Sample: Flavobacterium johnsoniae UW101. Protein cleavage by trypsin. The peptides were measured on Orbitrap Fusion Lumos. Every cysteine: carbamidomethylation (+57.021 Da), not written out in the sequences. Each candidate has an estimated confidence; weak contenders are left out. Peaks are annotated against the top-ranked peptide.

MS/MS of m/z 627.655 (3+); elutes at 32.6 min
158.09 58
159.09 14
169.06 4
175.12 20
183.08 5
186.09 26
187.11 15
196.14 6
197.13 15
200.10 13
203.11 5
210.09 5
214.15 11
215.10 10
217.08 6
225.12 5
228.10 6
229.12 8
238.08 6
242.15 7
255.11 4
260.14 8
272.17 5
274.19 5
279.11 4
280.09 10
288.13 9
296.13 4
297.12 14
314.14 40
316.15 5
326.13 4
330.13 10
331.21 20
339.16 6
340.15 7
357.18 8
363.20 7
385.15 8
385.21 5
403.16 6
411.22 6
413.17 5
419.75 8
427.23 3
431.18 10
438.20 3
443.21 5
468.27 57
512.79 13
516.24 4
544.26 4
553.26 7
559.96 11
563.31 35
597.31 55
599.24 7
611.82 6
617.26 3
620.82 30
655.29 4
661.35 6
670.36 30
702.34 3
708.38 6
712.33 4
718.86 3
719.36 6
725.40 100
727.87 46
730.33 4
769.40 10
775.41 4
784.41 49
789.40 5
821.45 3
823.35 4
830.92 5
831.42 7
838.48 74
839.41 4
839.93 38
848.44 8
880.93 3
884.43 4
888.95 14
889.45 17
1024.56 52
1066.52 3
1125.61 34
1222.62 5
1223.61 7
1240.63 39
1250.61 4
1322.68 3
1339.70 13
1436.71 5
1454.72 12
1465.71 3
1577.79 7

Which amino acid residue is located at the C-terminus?
The residue is arginine (R).

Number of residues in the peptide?
16 residues long.

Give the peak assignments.
175.12 is y1; 274.19 is y2; 331.21 is y3; 468.27 is y4; 597.31 is y5; 725.40 is y6; 363.20 is y6^2+; 838.48 is y7; 419.75 is y7^2+; 1024.56 is y8; 512.79 is y8^2+; 1125.61 is y9; 563.31 is y9^2+; 1240.63 is y10; 620.82 is y10^2+; 1339.70 is y11; 670.36 is y11^2+; 1454.72 is y12; 727.87 is y12^2+; 784.41 is y13^2+; 848.44 is y14^2+; 186.09 is b2; 314.14 is b3; 427.23 is b4; 708.38 is y6-NH3; 1222.62 is y10-H2O; 1223.61 is y10-NH3; 611.82 is y10-H2O^2+; 1322.68 is y11-NH3; 661.35 is y11-H2O^2+; 1436.71 is y12-H2O; 718.86 is y12-H2O^2+; 719.36 is y12-NH3^2+; 775.41 is y13-H2O^2+; 839.93 is y14-NH3^2+; 169.06 is b2-NH3; 296.13 is b3-H2O; 297.12 is b3-NH3; 158.09 is a2; 187.11 is internal DV-CO; 200.10 is internal AQ; 214.15 is internal QL-CO; 215.10 is internal DV; 217.08 is internal DT; 229.12 is internal LD; 242.15 is internal QL; 260.14 is internal TW-CO; 288.13 is internal TW; 316.15 is internal VDT; 330.13 is internal DVD; 357.18 is internal QLD; 385.15 is internal DTW-H2O; 403.16 is internal DTW; 431.18 is internal DVDT; 443.21 is internal LDVD; 516.24 is internal DTWI; 159.09 is imm W

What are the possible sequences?
NAQLDVDTWIKEHGVR (prob. 99%)

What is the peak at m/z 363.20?
The peak at m/z 363.20 belongs to y6^2+, i.e. the last 6 residues (KEHGVR), charge 2+.

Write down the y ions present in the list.
y1, y2, y3, y4, y5, y6, y7, y8, y9, y10, y11, y12, y13 and y14.